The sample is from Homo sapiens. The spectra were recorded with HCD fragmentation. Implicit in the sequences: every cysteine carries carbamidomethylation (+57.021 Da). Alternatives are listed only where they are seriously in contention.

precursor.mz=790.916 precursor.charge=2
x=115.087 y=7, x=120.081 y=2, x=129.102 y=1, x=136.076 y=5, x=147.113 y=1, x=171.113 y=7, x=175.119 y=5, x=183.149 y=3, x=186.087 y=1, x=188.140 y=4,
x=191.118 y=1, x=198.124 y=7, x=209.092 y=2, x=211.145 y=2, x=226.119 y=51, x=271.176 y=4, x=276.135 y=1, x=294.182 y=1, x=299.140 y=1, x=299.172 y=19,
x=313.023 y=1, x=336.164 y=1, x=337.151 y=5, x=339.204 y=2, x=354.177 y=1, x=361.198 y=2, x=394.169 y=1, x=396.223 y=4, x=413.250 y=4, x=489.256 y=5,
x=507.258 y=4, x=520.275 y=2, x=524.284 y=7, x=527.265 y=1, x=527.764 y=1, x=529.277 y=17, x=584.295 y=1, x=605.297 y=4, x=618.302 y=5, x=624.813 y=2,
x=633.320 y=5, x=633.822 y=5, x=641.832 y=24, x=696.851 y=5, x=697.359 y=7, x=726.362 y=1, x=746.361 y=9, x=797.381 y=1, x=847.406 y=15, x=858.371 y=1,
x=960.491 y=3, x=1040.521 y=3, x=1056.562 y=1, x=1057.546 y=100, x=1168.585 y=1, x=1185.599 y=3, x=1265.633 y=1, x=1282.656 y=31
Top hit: LGQPQPLTQEQWR [99%]
Mods: none; Chemical formula: C70H109N21O21; Monoisotopic mass: 1579.8107 Da; Protein: Connector enhancer of kinase suppressor of ras 1 (CNKSR1, Q969H4); Protein positions: 592-604; Measured neutral mass: 1579.817 Da; Residues whose order the peaks leave open: L1-G2
Interpreted peaks: 171.11 b2; 175.12 y1; 183.15 int(PL-CO); 186.09 int(GQ); 198.12 int(QP-CO); 211.15 int(PL); 226.12 int(QP); 271.18 a3; 299.17 b3; 339.20 int(QPL); 354.18 int(QPQ); 361.20 y2; 396.22 b4; 489.26 y3; 507.26 b5-NH3; 520.28 y8-H2O²⁺; 524.28 b5; 529.28 y8²⁺; 584.30 y9-H2O²⁺; 618.30 y4; 633.32 y10-NH3²⁺; 633.82 y10-NH3²⁺+i; 641.83 y10²⁺; 696.85 y11-H2O²⁺; 746.36 y5; 847.41 y6; 960.49 y7; 1040.52 y8-NH3; 1057.55 y8; 1168.59 y9-NH3; 1185.60 y9; 1265.63 y10-NH3; 1282.66 y10